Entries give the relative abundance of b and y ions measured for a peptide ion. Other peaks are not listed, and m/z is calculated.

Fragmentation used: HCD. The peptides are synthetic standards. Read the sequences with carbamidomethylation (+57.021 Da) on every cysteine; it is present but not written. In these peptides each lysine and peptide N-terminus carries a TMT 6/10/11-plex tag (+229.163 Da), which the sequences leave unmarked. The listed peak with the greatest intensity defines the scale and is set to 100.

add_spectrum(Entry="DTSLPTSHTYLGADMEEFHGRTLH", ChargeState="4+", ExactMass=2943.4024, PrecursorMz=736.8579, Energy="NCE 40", mzs=np.array([156.077, 269.161, 292.169, 345.197, 360.699, 370.208, 434.233, 446.245, 526.310, 533.277, 534.780, 583.331, 585.304, 646.361, 666.835, 686.309, 720.390, 723.377, 743.414, 751.888, 844.461, 844.920, 867.458, 930.452, 931.493, 996.501, 1125.544, 1256.584, 1371.611, 1499.670]), intensities=np.array([100, 7, 4, 28, 6, 3, 2, 9, 3, 42, 7, 35, 22, 65, 5, 4, 21, 5, 5, 3, 13, 9, 11, 3, 18, 4, 3, 5, 3, 2]), assignment=["y(1)", "y(2)", "y(5)^2+", "b(1)", "y(6)^2+", "y(3)", "y(7)^2+", "b(2)", "y(4)", "b(3)", "b(8)^2+", "y(5)", "b(9)^2+", "b(4)", "b(10)^2+", "y(11)^2+", "y(6)", "b(11)^2+", "b(5)", "b(12)^2+", "b(6)", "b(14)^2+", "y(7)", "b(23)^3+", "b(7)", "y(8)", "y(9)", "y(10)", "y(11)", "y(13)"])

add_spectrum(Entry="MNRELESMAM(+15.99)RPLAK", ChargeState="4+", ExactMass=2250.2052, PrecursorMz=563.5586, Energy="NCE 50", mzs=np.array([316.181, 329.228, 361.211, 376.276, 380.702, 407.279, 437.244, 447.313, 475.254, 501.766, 545.282, 560.397, 602.307, 610.802, 646.320, 657.450, 760.397, 846.415, 938.476, 1002.524, 1089.556, 1220.596]), intensities=np.array([17, 9, 43, 91, 22, 7, 11, 100, 33, 47, 59, 41, 5, 34, 24, 73, 5, 4, 5, 12, 8, 5]), assignment=["b(3)^2+", "y(4)^2+", "b(1)", "y(1)", "b(4)^2+", "y(5)^2+", "b(5)^2+", "y(2)", "b(2)", "b(6)^2+", "b(7)^2+", "y(3)", "b(13)^3+", "b(8)^2+", "b(9)^2+", "y(4)", "b(4)", "b(12)^2+", "b(14)^2+", "b(6)", "b(7)", "b(8)"])

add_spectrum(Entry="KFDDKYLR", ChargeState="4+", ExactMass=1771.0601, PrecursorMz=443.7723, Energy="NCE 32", mzs=np.array([175.119, 288.203, 294.218, 367.752, 404.766, 425.265, 441.274, 451.266, 462.279, 482.779, 495.629, 519.793, 533.323, 593.327]), intensities=np.array([60, 3, 11, 4, 55, 46, 50, 3, 50, 53, 75, 6, 100, 19]), assignment=["y(1)", "y(2)", "b(1)^2+", "b(2)^2+", "y(4)^2+", "b(3)^2+", "b(5)^3+", "y(3)", "y(5)^2+", "b(4)^2+", "b(6)^3+", "y(6)^2+", "b(7)^3+", "y(7)^2+"])

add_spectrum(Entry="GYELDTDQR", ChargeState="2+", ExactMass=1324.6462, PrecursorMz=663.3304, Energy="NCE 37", mzs=np.array([175.119, 287.192, 303.178, 450.255, 519.252, 579.298, 634.279, 692.382, 747.363, 807.409, 876.406, 908.456, 1023.483, 1039.469]), intensities=np.array([13, 6, 100, 7, 17, 19, 2, 8, 3, 26, 1, 3, 28, 1]), assignment=["y(1)", "b(1)", "y(2)", "b(2)", "y(4)", "b(3)", "y(5)", "b(4)", "y(6)", "b(5)", "y(7)", "b(6)", "b(7)", "y(8)"])

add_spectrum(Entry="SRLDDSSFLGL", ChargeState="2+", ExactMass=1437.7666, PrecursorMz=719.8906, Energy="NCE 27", mzs=np.array([132.102, 189.123, 302.207, 408.724, 449.276, 452.240, 473.303, 495.756, 569.291, 623.340, 625.833, 654.343, 701.414, 738.367, 816.441, 990.505, 1137.574]), intensities=np.array([3, 9, 9, 32, 2, 3, 1, 5, 36, 3, 100, 53, 8, 1, 8, 3, 9]), assignment=["y(1)", "y(2)", "y(3)", "b(5)^2+", "y(4)", "b(6)^2+", "b(2)", "b(7)^2+", "b(8)^2+", "y(6)", "b(9)^2+", "b(10)^2+", "b(4)", "y(7)", "b(5)", "b(7)", "b(8)"])

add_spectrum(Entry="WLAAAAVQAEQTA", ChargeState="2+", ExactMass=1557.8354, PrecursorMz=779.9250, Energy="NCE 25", mzs=np.array([191.103, 319.161, 600.371, 647.299, 671.408, 742.445, 813.482, 912.550, 1040.609, 1111.646, 1240.689]), intensities=np.array([8, 25, 10, 9, 26, 30, 93, 100, 60, 36, 41]), assignment=["y(2)", "y(3)", "b(3)", "y(6)", "b(4)", "b(5)", "b(6)", "b(7)", "b(8)", "b(9)", "b(10)"])

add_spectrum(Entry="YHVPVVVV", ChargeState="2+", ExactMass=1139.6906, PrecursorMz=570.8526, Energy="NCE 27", mzs=np.array([217.155, 316.223, 363.710, 413.245, 462.779, 512.313, 530.292, 629.361, 825.482, 924.550]), intensities=np.array([11, 2, 9, 57, 100, 33, 4, 29, 6, 9]), assignment=["y(2)", "y(3)", "b(4)^2+", "b(5)^2+", "b(6)^2+", "b(7)^2+", "b(2)", "b(3)", "b(5)", "b(6)"])

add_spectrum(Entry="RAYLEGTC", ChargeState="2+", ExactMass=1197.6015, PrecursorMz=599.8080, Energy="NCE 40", mzs=np.array([179.048, 280.096, 337.118, 367.232, 386.271, 431.753, 457.308, 460.264, 510.787, 620.372, 733.456, 862.498, 919.520]), intensities=np.array([100, 19, 3, 7, 10, 29, 4, 21, 5, 9, 6, 9, 7]), assignment=["y(1)", "y(2)", "y(3)", "b(4)^2+", "b(1)", "b(5)^2+", "b(2)", "b(6)^2+", "b(7)^2+", "b(3)", "b(4)", "b(5)", "b(6)"])

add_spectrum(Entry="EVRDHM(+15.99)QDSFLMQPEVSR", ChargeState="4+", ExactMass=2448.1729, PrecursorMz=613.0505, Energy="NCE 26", mzs=np.array([175.119, 262.151, 294.161, 358.190, 361.219, 419.535, 423.711, 448.545, 490.262, 497.568, 535.263, 571.285, 578.943, 587.315, 597.303, 621.629, 628.798, 672.314, 715.373, 745.848, 802.390, 846.414, 867.911, 931.940]), intensities=np.array([2, 4, 27, 1, 5, 1, 3, 3, 6, 4, 6, 1, 9, 100, 8, 6, 2, 6, 19, 37, 53, 6, 28, 12]), assignment=["y(1)", "y(2)", "y(5)^2+", "y(6)^2+", "y(3)", "b(8)^3+", "y(7)^2+", "b(9)^3+", "y(4)", "b(10)^3+", "b(11)^3+", "b(7)^2+", "b(12)^3+", "y(5)", "y(10)^2+", "b(13)^3+", "b(8)^2+", "b(9)^2+", "y(6)", "b(10)^2+", "b(11)^2+", "y(7)", "b(12)^2+", "b(13)^2+"])

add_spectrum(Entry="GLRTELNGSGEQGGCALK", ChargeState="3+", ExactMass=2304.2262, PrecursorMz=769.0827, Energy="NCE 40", mzs=np.array([278.692, 287.192, 376.276, 393.737, 400.276, 450.279, 489.360, 507.301, 535.811, 556.377, 560.397, 579.327, 607.838, 657.424, 672.359, 720.428, 736.389, 764.899, 777.449, 786.467, 793.410, 834.471, 873.426, 899.551, 962.529, 1013.594, 1070.616, 1214.669, 1343.712]), intensities=np.array([6, 8, 100, 13, 9, 2, 51, 9, 6, 3, 37, 13, 13, 2, 20, 13, 10, 5, 16, 10, 6, 31, 4, 3, 6, 6, 3, 5, 8]), assignment=["b(3)^2+", "b(1)", "y(1)", "b(5)^2+", "b(2)", "b(6)^2+", "y(2)", "b(7)^2+", "b(8)^2+", "b(3)", "y(3)", "b(9)^2+", "b(10)^2+", "b(4)", "b(11)^2+", "y(4)", "b(12)^2+", "b(13)^2+", "y(5)", "b(5)", "b(14)^2+", "y(6)", "b(15)^2+", "b(6)", "y(7)", "b(7)", "b(8)", "b(10)", "b(11)"])

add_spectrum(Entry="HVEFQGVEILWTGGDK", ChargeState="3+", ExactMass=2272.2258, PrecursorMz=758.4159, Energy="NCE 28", mzs=np.array([376.276, 435.737, 446.740, 464.248, 466.298, 491.303, 513.782, 548.324, 578.303, 595.340, 605.346, 634.845, 691.388, 706.393, 742.409, 784.427, 834.951, 870.467, 892.473, 927.489, 1005.557, 1026.557, 1118.641, 1155.600, 1247.683, 1268.684, 1381.768]), intensities=np.array([9, 5, 4, 18, 1, 4, 15, 13, 100, 2, 46, 47, 14, 37, 3, 8, 5, 4, 31, 3, 7, 4, 1, 9, 1, 7, 8]), assignment=["y(1)", "b(5)^2+", "y(6)^2+", "b(6)^2+", "b(2)", "y(2)", "b(7)^2+", "y(3)", "b(8)^2+", "b(3)", "y(4)", "b(9)^2+", "b(10)^2+", "y(5)", "b(4)", "b(11)^2+", "b(12)^2+", "b(5)", "y(6)", "b(6)", "y(7)", "b(7)", "y(8)", "b(8)", "y(9)", "b(9)", "b(10)"])